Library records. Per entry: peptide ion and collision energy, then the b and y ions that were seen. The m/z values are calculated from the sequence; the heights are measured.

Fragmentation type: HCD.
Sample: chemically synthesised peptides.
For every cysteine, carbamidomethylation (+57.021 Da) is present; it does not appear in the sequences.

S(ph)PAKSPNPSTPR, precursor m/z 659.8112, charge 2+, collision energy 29
175.119=3 [y1]
265.058=5 [b2]
272.172=10 [y2]
336.096=15 [b3]
373.219=2 [y3]
384.704=3 [y7^2]
428.220=2 [y8^2]
464.190=11 [b4]
492.267=75 [y9^2]
527.786=35 [y10^2]
551.223=7 [b5]
557.304=16 [y5]
576.312=85 [y11^2]
671.347=4 [y6]
762.318=3 [b7]
768.400=83 [y7]
855.432=100 [y8]
983.527=67 [y9]
1054.564=3 [y10]

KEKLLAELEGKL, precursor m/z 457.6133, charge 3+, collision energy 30
132.102=43 [y1]
258.145=11 [b2]
260.197=26 [y2]
280.176=21 [y5^2]
306.708=9 [b5^2]
317.218=81 [y3]
342.226=8 [b6^2]
344.697=2 [y6^2]
380.216=4 [y7^2]
386.240=9 [b3]
406.747=21 [b7^2]
446.261=100 [y4]
463.289=8 [b8^2]
499.324=23 [b4]
527.811=4 [b9^2]
556.322=13 [b10^2]
557.348=6 [y10^2]
559.345=81 [y5]
612.408=19 [b5]
620.369=9 [b11^2]
621.869=13 [y11^2]
683.445=15 [b6]
688.388=70 [y6]
759.425=42 [y7]
812.488=25 [b7]
872.509=9 [y8]
925.572=6 [b8]
985.593=4 [y9]
1054.614=6 [b9]
1111.636=4 [b10]

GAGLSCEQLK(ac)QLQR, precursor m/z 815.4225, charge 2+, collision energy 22
175.119=40 [y1]
186.087=7 [b3]
299.171=26 [b4]
303.178=65 [y2]
386.203=21 [b5]
416.262=69 [y3]
544.320=100 [y4]
546.234=4 [b6]
622.824=18 [y9^2]
666.340=48 [y10^2]
675.277=17 [b7]
714.426=85 [y5]
722.882=7 [y11^2]
751.393=65 [y12^2]
803.335=23 [b8]
827.510=52 [y6]
916.419=35 [b9]
955.568=42 [y7]
1084.611=45 [y8]
1086.525=61 [b10]
1214.583=36 [b11]
1244.642=48 [y9]
1327.667=35 [b12]
1331.674=77 [y10]
1455.726=22 [b13]

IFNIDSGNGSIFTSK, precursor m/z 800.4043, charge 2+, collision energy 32
147.113=7 [y1]
234.145=20 [y2]
261.160=61 [b2]
335.193=28 [y3]
375.203=75 [b3]
482.261=51 [y4]
488.287=3 [b4]
595.345=13 [y5]
603.314=3 [b5]
682.377=7 [y6]
739.398=24 [y7]
853.441=11 [y8]
910.463=25 [y9]
997.495=48 [y10]
1112.522=100 [y11]
1225.606=28 [y12]
1339.649=28 [y13]
1486.717=4 [y14]

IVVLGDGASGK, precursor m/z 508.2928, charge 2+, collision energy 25
213.160=63 [b2]
291.166=2 [y3]
312.228=26 [b3]
402.217=9 [y9^2]
419.225=5 [y5]
425.312=4 [b4]
451.751=1 [y10^2]
534.252=3 [y6]
591.273=49 [y7]
704.357=44 [y8]
803.426=100 [y9]
902.494=8 [y10]

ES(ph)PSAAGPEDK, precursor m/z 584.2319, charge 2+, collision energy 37
147.113=15 [y1]
262.140=42 [y2]
297.048=10 [b2]
391.182=5 [y3]
488.235=38 [y4]
545.257=100 [y5]
616.294=93 [y6]
687.331=54 [y7]
774.363=77 [y8]
871.416=17 [y9]

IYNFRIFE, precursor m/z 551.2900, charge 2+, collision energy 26
277.155=22 [b2]
391.198=13 [b3]
494.748=6 [y7^2]
538.266=6 [b4]
564.314=25 [y4]
711.382=27 [y5]
825.425=100 [y6]
988.489=20 [y7]

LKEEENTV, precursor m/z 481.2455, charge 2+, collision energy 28
118.086=100 [y1]
219.134=89 [y2]
242.186=49 [b2]
315.161=29 [b5^2]
371.229=18 [b3]
372.182=13 [b6^2]
422.706=26 [b7^2]
500.271=24 [b4]
629.314=28 [b5]
743.357=87 [b6]
844.405=94 [b7]
848.400=29 [y7]

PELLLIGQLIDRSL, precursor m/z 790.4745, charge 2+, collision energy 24
227.103=71 [b2]
340.187=100 [b3]
375.235=21 [y3]
453.271=79 [b4]
490.262=29 [y4]
566.355=96 [b5]
603.346=21 [y5]
679.439=50 [b6]
716.430=21 [y6]
736.460=4 [b7]
844.489=12 [y7]
864.519=4 [b8]
901.510=96 [y8]
977.603=4 [b9]
1014.594=46 [y9]
1127.678=21 [y10]
1240.762=8 [y11]